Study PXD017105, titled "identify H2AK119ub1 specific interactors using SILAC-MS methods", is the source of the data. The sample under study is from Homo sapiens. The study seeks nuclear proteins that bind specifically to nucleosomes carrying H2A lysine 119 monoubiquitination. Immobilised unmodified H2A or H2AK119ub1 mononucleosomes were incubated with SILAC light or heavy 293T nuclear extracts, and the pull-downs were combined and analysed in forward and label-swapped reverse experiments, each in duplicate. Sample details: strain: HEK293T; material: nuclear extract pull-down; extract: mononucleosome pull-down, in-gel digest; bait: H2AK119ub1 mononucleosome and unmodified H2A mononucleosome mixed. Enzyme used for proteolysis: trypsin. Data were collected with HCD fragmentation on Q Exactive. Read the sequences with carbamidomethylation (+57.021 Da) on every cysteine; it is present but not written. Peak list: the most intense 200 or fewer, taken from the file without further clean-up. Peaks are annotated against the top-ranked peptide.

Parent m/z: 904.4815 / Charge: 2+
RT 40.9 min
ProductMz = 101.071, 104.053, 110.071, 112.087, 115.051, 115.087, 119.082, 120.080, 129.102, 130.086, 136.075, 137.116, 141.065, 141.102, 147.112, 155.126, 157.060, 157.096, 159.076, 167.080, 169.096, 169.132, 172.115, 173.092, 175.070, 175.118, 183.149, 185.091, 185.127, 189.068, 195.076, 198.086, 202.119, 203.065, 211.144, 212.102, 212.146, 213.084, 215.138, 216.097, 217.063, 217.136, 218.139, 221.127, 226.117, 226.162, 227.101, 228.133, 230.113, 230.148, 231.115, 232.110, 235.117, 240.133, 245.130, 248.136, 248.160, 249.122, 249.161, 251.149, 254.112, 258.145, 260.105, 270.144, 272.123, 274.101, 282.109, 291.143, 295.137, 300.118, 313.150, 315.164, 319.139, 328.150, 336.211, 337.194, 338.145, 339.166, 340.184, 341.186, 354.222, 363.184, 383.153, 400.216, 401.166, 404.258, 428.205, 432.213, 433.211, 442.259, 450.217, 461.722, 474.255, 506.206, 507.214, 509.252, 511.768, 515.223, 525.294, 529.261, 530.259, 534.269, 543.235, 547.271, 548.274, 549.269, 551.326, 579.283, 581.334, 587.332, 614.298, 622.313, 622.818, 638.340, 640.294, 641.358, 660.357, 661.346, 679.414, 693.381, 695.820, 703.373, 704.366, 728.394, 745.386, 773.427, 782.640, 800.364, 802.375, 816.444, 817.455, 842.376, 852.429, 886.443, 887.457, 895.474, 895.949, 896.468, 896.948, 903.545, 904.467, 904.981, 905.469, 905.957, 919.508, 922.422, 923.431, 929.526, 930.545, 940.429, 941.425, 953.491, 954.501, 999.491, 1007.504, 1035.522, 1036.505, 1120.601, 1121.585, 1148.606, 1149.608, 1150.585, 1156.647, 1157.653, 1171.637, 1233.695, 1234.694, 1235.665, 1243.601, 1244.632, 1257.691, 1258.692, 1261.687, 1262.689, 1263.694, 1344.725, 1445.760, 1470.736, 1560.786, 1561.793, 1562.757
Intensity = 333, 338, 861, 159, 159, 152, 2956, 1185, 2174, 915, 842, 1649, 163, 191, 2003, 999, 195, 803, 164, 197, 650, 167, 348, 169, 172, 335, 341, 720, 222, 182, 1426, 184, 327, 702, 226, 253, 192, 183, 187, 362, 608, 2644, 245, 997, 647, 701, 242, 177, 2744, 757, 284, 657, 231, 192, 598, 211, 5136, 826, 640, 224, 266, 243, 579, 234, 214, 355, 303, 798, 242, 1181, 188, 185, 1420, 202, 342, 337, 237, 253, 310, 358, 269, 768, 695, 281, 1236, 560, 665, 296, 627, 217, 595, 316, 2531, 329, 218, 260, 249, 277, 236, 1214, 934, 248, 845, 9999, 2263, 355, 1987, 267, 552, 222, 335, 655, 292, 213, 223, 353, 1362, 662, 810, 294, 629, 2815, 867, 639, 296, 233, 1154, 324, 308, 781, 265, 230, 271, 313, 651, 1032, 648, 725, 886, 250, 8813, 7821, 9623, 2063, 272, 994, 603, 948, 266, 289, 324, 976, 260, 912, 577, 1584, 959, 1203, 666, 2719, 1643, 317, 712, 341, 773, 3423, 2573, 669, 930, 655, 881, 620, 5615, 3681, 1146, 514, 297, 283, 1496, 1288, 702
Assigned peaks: 112.087: imm(R-NH3), 120.080: imm(F), 129.102: y1-H2O, 130.086: y1-NH3, 147.112: y1, 198.086: int TGG-H2O, 216.097: int TGG, 228.133: int GGL, 230.148: y2-H2O, 248.160: y2, 249.161: y2 iso1, 282.109: int PSD-H2O, 300.118: int PSD, 363.184: y3, 401.166: int PSDT, 432.213: y4-H2O, 433.211: b8^2+, 450.217: y4, 461.722: b9^2+, 509.252: b10-H2O^2+, 529.261: y5-H2O, 547.271: y5, 548.274: y5 iso1, 660.357: y6, 895.474: prec-H2O^2+, 1035.522: b10, 1148.606: b11, 1149.608: b11 iso1, 1233.695: a12, 1234.694: a12 iso1, 1261.687: b12, 1262.689: b12 iso1, 1263.694: b12 iso2, 1445.760: b14, 1560.786: b15, 1561.793: b15 iso1
Proposed peptide: RTFNTSTGGLLLPSDTK
Probability correct: 99%
Chemical formula: C78H130N22O27; Theoretical neutral mass: 1806.9476 Da; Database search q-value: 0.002; Source protein: X-ray repair cross-complementing protein 6 (XRCC6, P12956); Residues: 301-317; Organism: Homo sapiens; Neutral mass: 1806.948 Da; Order taken from the database: R1-G8